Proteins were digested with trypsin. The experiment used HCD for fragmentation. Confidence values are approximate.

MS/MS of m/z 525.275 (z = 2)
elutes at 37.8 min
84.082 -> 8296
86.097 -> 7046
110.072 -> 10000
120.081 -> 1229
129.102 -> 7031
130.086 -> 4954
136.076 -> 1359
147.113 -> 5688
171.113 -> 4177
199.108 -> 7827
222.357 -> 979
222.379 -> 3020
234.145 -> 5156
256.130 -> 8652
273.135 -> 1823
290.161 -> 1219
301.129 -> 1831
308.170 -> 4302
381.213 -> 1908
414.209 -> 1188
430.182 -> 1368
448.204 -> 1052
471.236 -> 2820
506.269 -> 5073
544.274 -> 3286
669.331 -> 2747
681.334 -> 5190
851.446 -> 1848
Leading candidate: (fo)-AVGLHYFSK
Posterior probability: 90%
Modified residues: formylation on the N-terminus; Chemical formula: C50H72N12O13; Monoisotopic mass: 1048.5342 Da; Explained intensity: 92%; Bond coverage: 7 of 8; Order not fixed by the main ion series: A1-V2
Identified fragments:
ion	m/z
imm. K-NH3	84.08
imm. L/I	86.10
imm. H	110.07
imm. F	120.08
y1-H2O	129.10
y1-NH3	130.09
imm. Y	136.08
y1	147.11
a2	171.11
b2	199.11
y2	234.15
b3	256.13
internal HY-CO	273.14
internal HY	301.13
internal GLH	308.17
y3	381.21
internal GLHY	471.24
b5	506.27
y4	544.27
b6	669.33
y5	681.33
y7	851.45